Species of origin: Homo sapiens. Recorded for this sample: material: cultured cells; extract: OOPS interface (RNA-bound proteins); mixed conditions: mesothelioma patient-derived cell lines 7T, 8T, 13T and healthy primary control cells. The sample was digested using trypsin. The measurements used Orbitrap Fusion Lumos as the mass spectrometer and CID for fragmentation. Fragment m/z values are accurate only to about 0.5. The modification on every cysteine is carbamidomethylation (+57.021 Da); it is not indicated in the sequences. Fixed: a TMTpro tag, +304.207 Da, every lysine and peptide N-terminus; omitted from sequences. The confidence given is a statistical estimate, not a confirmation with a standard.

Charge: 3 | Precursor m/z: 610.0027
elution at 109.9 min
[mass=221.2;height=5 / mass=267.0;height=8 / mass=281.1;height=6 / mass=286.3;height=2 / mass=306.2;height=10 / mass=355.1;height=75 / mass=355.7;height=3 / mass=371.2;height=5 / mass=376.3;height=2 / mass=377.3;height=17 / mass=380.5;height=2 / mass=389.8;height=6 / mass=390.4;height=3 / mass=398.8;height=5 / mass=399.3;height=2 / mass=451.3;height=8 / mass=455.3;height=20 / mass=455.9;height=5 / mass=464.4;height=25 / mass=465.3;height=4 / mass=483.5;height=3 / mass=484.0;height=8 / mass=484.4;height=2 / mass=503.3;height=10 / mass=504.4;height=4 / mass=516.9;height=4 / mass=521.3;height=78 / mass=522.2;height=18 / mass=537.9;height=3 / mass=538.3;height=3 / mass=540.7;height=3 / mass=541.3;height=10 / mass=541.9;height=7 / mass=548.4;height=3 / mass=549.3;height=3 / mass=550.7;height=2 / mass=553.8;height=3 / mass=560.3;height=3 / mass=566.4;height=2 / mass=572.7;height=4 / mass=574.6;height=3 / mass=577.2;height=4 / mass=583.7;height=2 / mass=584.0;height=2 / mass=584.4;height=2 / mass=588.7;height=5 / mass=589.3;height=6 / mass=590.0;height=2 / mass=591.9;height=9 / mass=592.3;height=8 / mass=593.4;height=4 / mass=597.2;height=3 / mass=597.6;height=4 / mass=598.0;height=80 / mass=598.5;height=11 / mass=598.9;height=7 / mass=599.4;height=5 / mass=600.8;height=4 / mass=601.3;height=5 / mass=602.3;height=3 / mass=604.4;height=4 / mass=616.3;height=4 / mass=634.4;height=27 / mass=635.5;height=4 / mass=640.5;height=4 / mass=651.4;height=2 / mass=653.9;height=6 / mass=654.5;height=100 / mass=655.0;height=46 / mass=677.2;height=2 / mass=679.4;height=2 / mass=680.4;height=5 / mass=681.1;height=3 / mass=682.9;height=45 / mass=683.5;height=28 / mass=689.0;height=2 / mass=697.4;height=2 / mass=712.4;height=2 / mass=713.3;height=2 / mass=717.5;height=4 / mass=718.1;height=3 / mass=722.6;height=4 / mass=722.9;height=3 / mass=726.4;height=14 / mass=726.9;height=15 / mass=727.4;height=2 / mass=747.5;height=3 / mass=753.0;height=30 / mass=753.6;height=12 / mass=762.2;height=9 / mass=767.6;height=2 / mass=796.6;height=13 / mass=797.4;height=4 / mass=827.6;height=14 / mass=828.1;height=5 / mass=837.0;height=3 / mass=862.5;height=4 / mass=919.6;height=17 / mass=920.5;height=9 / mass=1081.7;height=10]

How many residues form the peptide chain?
It has 15 residues.

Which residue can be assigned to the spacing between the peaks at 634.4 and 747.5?
Here the gap is 113.1, a match for leucine or isoleucine (L/I) with its residue mass of 113.1.

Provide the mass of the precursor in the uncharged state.
It comes to 1826.986 Da, via (m/z − 1.00728) × 3.

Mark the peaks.
654.5 (b10²⁺), 598.0 (b9²⁺), 521.3 (y5), 682.9 (b11²⁺), 753.0 (b13-H2O²⁺), 634.4 (y6), 464.4 (y4), 455.3 (b6²⁺), 522.2 (y5 M+1), 377.3 (y3), 919.6 (y9), 726.4 (b12²⁺), 827.6 (b14²⁺), 796.6 (b5), 1081.7 (b8), 503.3 (y5-H2O), 306.2 (y2), 541.3 (b8²⁺), 762.2 (b13²⁺), 920.5 (y9 M+1), 635.5 (y6 M+1), 616.3 (y6-H2O), 862.5 (y8), 797.4 (b5 M+1), 504.4 (y5-H2O M+1), 465.3 (y4 M+1), 747.5 (y7), 697.4 (b4), 679.4 (b4-H2O), 376.3 (b1), 566.4 (y11²⁺)

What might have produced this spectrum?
{"ASFSVLGDILGSAMR": "99%"}

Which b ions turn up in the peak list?
b1, b4, b5, b6, b8, b9, b10, b11, b12, b13 and b14.

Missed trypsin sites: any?
Missed cleavages: none.